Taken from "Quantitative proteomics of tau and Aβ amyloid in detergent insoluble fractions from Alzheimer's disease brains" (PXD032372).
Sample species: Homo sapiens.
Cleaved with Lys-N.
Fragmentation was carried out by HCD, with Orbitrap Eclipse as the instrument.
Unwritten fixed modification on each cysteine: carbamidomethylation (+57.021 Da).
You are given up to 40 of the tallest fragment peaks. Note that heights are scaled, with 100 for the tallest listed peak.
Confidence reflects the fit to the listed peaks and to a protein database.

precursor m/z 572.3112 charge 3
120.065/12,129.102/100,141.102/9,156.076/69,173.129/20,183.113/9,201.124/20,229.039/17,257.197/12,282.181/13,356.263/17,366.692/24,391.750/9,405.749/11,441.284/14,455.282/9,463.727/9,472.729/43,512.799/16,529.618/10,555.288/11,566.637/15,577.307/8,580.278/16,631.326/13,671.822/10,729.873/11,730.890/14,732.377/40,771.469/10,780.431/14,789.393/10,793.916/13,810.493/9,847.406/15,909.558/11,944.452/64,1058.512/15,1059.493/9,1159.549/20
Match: KKVTVTNPDTGRYVH - 0.99
Modifications: none
Chemical formula: C75H123N23O23
Theoretical neutral mass: 1713.9162 Da
Share of listed intensity explained: 77%
Cleavages seen: 11 of 14
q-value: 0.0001
Protein match: Contactin-1 (CNTN1, Q12860)
Protein positions: 755-769
Species: Homo sapiens
Identified fragments:
- 129.10: b2(2+)
- 156.08: y1
- 173.13: VT-CO internal
- 183.11: VT-H2O internal
- 201.12: VT internal
- 257.20: b2
- 356.26: b3
- 366.69: y6(2+)
- 463.73: y8-H2O(2+)
- 472.73: y8(2+)
- 566.64: precursor-NH3(3+)
- 580.28: y10(2+)
- 631.33: y5
- 671.82: y12-NH3(2+)
- 729.87: y13(2+)
- 730.89: b13(2+)
- 732.38: y6
- 771.47: b7
- 780.43: b14(2+)
- 793.92: y14(2+)
- 847.41: y7
- 944.45: y8
- 1058.51: y9
- 1159.55: y10